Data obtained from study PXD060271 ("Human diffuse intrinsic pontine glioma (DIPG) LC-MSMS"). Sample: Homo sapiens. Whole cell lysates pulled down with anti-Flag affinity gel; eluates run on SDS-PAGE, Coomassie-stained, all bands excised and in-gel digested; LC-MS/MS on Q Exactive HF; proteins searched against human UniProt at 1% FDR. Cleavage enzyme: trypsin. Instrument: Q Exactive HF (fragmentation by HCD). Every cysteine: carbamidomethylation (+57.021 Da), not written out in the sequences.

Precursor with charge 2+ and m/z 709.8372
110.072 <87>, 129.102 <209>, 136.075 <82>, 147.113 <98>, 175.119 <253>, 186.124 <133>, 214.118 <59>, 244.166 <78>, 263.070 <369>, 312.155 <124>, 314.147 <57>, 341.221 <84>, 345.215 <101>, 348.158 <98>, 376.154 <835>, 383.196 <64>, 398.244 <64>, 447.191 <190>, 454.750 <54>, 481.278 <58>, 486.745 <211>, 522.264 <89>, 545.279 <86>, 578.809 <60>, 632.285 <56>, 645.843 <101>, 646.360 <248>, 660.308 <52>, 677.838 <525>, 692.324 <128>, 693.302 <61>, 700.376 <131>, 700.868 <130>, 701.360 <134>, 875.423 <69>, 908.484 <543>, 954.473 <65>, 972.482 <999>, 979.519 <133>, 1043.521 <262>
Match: M[Oxidation]DLAPSKDM[Oxidation]GPPK - high, 99%
PTMs: oxidation on M1 and oxidation on M9
Monoisotopic mass: 1417.6581 Da
Mass error: +1.2 ppm
Bonds covered: 10 of 12
Protein's organism: Homo sapiens
Order not fixed by the main ion series: M1-D2, S6-K7
Peak annotations: 129.102 is y1-H2O, 147.113 is y1, 244.166 is y2, 263.070 is b2, 312.155 is b3-CH4SO, 341.221 is y3, 348.158 is a3, 376.154 is b3, 383.196 is b4-CH4SO, 398.244 is y4, 447.191 is b4, 454.750 is y9-CH4SO++, 481.278 is y5-CH4SO, 486.745 is y9++, 522.264 is y10++, 545.279 is y5, 578.809 is y11++, 660.308 is y6, 677.838 is prec-CH4SO++, 875.423 is y8, 908.484 is y9-CH4SO, 954.473 is y9-H2O, 972.482 is y9, 979.519 is y10-CH4SO, 1043.521 is y10